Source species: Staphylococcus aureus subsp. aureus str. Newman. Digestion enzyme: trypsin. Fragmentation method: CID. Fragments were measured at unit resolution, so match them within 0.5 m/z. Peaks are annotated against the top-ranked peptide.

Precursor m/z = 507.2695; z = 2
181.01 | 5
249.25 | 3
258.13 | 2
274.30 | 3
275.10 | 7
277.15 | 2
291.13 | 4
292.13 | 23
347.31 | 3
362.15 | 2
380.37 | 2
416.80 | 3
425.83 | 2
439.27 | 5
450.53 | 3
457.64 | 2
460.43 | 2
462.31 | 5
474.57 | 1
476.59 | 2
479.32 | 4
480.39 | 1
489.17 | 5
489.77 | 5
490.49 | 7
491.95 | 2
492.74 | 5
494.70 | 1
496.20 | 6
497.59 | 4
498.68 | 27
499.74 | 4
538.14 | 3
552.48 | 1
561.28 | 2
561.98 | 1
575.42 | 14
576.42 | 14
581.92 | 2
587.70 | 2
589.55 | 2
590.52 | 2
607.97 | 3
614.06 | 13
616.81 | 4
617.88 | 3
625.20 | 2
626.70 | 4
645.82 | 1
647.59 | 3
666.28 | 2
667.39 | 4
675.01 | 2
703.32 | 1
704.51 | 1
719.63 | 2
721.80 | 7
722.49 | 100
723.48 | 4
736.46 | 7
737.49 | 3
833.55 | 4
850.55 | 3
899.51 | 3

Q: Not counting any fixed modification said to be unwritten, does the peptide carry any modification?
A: The answer is no.

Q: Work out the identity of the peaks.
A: y6 = 722.49; b2 = 292.13; y5 = 575.42; b2-NH3 = 275.10; b3 = 439.27; y4 = 462.31; y6 isotope = 723.48; b5 = 667.39; y7-NH3 = 833.55; y3 = 347.31

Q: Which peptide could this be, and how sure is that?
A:
  YQFLDLSK	99%

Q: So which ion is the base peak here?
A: m/z 722.49 is assigned as y6, that is, the last 6 residues (FLDLSK), charge 1+.

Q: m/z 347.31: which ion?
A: For m/z 347.31, the assignment is y3: the last 3 residues (LSK), charge 1+.

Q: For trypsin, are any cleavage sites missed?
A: None present.